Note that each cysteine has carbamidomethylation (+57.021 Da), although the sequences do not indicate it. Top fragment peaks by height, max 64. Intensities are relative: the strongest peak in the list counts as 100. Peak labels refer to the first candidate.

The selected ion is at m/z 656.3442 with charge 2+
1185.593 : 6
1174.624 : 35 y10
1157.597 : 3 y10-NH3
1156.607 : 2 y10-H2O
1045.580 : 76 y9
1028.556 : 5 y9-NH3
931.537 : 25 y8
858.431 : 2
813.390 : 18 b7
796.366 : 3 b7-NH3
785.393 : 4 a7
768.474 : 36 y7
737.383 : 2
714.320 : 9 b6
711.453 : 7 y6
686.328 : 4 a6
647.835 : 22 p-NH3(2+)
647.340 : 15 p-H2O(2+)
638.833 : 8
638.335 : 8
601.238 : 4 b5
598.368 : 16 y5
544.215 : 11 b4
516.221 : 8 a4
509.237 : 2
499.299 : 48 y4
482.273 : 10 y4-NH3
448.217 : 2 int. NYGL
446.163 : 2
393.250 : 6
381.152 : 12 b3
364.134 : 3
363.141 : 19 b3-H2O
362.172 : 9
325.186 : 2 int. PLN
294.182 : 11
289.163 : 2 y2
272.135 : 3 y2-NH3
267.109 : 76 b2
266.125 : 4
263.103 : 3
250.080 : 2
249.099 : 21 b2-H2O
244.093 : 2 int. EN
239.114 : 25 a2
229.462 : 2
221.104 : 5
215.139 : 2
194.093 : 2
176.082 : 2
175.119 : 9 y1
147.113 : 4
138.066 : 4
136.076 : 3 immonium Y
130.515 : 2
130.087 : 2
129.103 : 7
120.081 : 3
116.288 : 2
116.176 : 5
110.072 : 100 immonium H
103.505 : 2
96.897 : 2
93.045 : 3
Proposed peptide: HENYGLVPLNR (prob. 0.99)
Modified residues: none; Cleavages seen: 9 of 10; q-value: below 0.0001; Protein match: Flavin-containing monooxygenase 3 (Fmo3, P97501); Protein positions: 266-276; Observed mass: 1310.674 Da

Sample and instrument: Source species: Mus musculus. Conditions of this sample: material: primary hepatocytes; genotype: liver-specific Cluh knockout. The digesting enzyme was trypsin. Instrument = Q Exactive; fragmentation = HCD.